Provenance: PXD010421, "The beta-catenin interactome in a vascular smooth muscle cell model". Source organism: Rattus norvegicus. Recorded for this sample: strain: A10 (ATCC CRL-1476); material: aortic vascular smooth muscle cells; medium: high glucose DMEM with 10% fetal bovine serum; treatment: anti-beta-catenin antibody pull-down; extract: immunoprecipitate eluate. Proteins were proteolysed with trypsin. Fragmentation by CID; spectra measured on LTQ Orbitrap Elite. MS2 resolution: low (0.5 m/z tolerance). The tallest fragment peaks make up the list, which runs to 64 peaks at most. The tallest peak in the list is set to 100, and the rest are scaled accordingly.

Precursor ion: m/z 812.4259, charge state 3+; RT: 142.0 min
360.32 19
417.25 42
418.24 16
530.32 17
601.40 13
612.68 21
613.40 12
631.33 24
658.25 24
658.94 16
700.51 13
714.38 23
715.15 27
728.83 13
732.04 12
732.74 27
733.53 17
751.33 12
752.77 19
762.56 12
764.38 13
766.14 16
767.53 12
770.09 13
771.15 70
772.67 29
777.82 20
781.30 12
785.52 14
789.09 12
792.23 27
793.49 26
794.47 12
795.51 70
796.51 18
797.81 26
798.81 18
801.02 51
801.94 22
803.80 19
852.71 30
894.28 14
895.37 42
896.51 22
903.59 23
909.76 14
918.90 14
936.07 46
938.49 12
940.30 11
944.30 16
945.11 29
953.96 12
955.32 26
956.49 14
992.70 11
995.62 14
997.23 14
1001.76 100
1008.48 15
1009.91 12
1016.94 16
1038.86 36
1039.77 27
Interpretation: [Carbamidomethyl]-LSEDVGALIQC[Carbamidomethyl]ALLYTTIGGQR 0.55
Precursor neutral mass: 2434.256 Da
Annotated peaks:
360.32: y3+
417.25: y4+
418.24: y4+ iso1
530.32: y5+
601.40: b5+
613.40: b11-H2O++ or y6-H2O+
631.33: y6+
658.25: b6+
714.38: b13++ or y7-H2O+
771.15: b14++
852.71: b15++
895.37: y8+
896.51: y8+ iso1
1008.48: y9+
1009.91: b18++
1038.86: b19++